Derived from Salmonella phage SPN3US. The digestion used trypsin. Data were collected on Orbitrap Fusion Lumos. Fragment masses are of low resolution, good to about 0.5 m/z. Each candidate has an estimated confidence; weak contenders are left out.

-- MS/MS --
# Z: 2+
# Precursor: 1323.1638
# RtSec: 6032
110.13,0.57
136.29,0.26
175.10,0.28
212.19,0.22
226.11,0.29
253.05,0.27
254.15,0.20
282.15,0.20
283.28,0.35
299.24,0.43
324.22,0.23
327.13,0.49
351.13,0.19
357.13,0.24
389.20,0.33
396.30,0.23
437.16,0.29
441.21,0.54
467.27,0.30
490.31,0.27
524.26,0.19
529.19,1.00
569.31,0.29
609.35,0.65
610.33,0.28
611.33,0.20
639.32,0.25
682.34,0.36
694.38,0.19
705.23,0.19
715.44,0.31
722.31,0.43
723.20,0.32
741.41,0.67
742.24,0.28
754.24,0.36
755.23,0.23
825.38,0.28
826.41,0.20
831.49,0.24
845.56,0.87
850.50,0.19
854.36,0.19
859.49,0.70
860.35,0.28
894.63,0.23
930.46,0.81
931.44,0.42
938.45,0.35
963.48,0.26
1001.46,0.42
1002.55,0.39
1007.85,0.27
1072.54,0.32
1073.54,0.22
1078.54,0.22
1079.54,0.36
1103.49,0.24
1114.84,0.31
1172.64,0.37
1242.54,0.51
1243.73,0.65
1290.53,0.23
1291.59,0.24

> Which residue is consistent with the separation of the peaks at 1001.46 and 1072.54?
The residue mass of alanine (A) is 71.04, which matches the gap of 71.08.

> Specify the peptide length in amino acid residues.
Length: 24 residues.

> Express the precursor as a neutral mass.
Mass (neutral) 2644.313 Da, computed as (m/z − 1.00728) × 2.

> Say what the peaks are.
741.41 -> y7, 854.36 -> y8 +L, 1242.54 -> y11 +PQY, 327.13 -> b2 +YY, 441.21 -> b3 +N, 609.35 -> b5 +PA, 722.31 -> b6 +I, 859.49 -> b7 +H, 930.46 -> b8 +A, 1001.46 -> b9 +A, 1072.54 -> b10 +A, 1290.53 -> b12 +FA, 299.24 -> a2, 694.38 -> a6, 831.49 -> a7, 110.13 -> Imm-H, 610.33 -> b5 iso1, 742.24 -> y7 iso1, 860.35 -> b7 iso1, 931.44 -> b8 iso1, 1073.54 -> b10 iso1

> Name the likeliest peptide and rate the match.
YYNPAIHAAAFALPQYLHDALSAQ (99%)